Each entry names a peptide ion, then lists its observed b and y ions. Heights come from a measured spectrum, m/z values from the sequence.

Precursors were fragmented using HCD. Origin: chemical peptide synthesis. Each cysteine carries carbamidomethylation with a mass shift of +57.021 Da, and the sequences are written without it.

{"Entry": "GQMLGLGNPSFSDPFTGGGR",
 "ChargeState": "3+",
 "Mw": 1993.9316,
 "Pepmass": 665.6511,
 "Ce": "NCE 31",
 "peaks": [[175.12, 0.220, "y1"], [186.09, 0.467, "b2"], [232.14, 0.058, "y2"], [289.16, 0.072, "y3"], [317.13, 0.249, "b3"], [346.18, 0.255, "y7^2"], [346.18, 0.255, "y4"], [430.21, 0.076, "b4"], [447.23, 0.112, "y5"], [487.23, 0.026, "b5"], [594.30, 0.145, "y6"], [600.32, 0.382, "b6"], [612.79, 0.029, "y12^2"], [691.35, 1.000, "y7"], [806.38, 0.168, "y8"], [893.41, 0.100, "y9"], [905.43, 0.019, "y18^2"], [955.47, 0.031, "b10"], [1102.54, 0.035, "b11"], [1224.56, 0.021, "y12"]]}

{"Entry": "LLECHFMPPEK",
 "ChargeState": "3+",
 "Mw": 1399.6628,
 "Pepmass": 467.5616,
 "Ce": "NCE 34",
 "peaks": [[147.11, 0.393, "y1"], [187.11, 0.032, "y3^2"], [227.18, 0.094, "b2"], [276.16, 0.062, "y2"], [373.21, 0.320, "y3"], [443.22, 0.164, "y7^2"], [470.26, 1.000, "y4"], [523.23, 0.108, "y8^2"], [601.30, 0.144, "y5"], [644.30, 0.097, "y10^2"], [748.37, 0.111, "y6"], [885.43, 0.110, "y7"], [1045.46, 0.064, "y8"]]}

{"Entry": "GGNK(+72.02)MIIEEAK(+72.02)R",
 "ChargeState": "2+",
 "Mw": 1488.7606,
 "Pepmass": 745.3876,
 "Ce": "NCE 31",
 "peaks": [[115.05, 0.048, "b2"], [175.12, 0.255, "y1"], [229.09, 0.200, "b3"], [375.24, 0.083, "y2"], [409.22, 0.001, "y6^2"], [429.21, 0.361, "b4"], [446.27, 0.260, "y3"], [458.23, 0.029, "b8^2"], [522.76, 0.002, "b9^2"], [560.25, 0.164, "b5"], [575.31, 0.215, "y4"], [631.34, 0.026, "y9^2"], [673.33, 0.105, "b6"], [688.37, 0.004, "y10^2"], [704.36, 0.576, "y5"], [786.42, 0.008, "b7"], [817.44, 1.000, "y6"], [915.46, 0.011, "b8"], [930.53, 0.884, "y7"], [1044.50, 0.001, "b9"], [1061.57, 0.525, "y8"], [1115.54, 0.002, "b10"], [1261.68, 0.040, "y9"], [1315.66, 0.001, "b11"]]}